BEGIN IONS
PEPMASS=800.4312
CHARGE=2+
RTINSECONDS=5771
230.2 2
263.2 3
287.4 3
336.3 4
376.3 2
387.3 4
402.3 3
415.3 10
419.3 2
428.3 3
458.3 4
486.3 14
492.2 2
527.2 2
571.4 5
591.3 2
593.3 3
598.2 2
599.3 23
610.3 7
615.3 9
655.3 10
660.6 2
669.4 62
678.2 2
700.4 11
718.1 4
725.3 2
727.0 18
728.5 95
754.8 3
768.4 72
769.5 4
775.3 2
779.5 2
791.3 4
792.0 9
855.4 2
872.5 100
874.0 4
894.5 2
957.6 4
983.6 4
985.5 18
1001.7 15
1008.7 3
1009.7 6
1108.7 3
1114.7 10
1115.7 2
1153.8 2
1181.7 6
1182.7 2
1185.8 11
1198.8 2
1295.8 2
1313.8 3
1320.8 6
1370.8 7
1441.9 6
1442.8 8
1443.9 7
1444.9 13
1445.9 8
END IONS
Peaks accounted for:
872.5	y7
728.5	b5
669.4	b10^2
599.3	b4
985.5	b7
1001.7	y8
486.3	b3
700.4	a5
1185.8	y10
415.3	b2
1114.7	y9
615.3	y5
1181.7	b9
1320.8	b10-NH3
571.4	a4
387.3	a2
458.3	a3
957.6	a7
983.6	y8-H2O
287.4	b1
1313.8	y11
402.3	y3-NH3
263.2	y2
419.3	y3
1182.7	b9 isotope
1115.7	y9 isotope
Best match: (tmt)-GQALEPC(cam)PVRPF (high, 99%)
Chemical formula: C69[13C]4H115N18[15N]O19S
Calculated mass: 1598.8442 Da
Precursor error: +2.3 ppm
Intensity explained: 65%
Source protein: Fe-hydrogenase (PAPYR_6388, A0ABQ8UFD4)
Location: 491-502
Taxon: Paratrimastix pyriformis
Observed mass: 1598.848 Da
Cleavage: one end was not made by the enzyme
Residues whose order the peaks leave open: P6-C7, P8-V9, P11-F12

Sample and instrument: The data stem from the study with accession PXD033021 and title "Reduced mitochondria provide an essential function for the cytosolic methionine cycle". Sample species: Paratrimastix pyriformis. Sample conditions: material: cells; tmt channels: differential centrifugation subcellular fractions (LOPIT). The digestion used trypsin. The measurements used Orbitrap Fusion as the mass spectrometer and CID for fragmentation. The fragment scans are low resolution (about ±0.5 m/z).